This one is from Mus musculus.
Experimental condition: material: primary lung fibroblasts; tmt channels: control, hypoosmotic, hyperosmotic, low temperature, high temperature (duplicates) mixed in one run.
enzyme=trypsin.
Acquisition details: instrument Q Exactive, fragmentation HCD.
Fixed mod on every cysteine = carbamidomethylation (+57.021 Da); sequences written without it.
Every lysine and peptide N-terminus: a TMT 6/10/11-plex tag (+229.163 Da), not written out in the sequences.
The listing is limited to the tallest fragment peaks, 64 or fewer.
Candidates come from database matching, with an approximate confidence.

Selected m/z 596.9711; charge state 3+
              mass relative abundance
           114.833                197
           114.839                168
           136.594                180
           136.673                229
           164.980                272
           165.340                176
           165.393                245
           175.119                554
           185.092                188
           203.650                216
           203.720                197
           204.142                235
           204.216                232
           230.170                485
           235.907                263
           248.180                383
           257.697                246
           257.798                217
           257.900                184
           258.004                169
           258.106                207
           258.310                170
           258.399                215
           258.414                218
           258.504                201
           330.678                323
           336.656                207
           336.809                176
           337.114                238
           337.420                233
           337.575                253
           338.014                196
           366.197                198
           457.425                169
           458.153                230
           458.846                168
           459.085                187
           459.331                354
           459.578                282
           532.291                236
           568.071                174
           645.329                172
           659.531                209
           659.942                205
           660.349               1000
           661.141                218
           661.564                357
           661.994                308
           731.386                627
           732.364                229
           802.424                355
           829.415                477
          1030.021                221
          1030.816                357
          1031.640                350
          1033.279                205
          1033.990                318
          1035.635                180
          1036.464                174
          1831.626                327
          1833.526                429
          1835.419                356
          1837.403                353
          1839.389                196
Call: ASGSAGAAASPSAAAAGER
Match confidence: 90%
Modifications: only the fixed ones
Chemical formula: C69[13C]4H122N23[15N]O28
Calculated mass: 1787.8965 Da
Precursor mass error: -2.8 ppm
Share of listed intensity explained: 25%
Cleavages seen: 8 of 18
Protein: Stromal interaction molecule 2 (Stim2, P83093)
Organism: Mus musculus
Order taken from the database: A1-S4, A5-G6, A9-S10, A13-E18
Assigned peaks:
m/z 175.119: y1
m/z 230.170: intact tag
m/z 258.106: int AGE
m/z 532.291: b4
m/z 645.329: y7
m/z 660.349: b6
m/z 731.386: b7
m/z 732.364: y8
m/z 802.424: b8
m/z 829.415: y9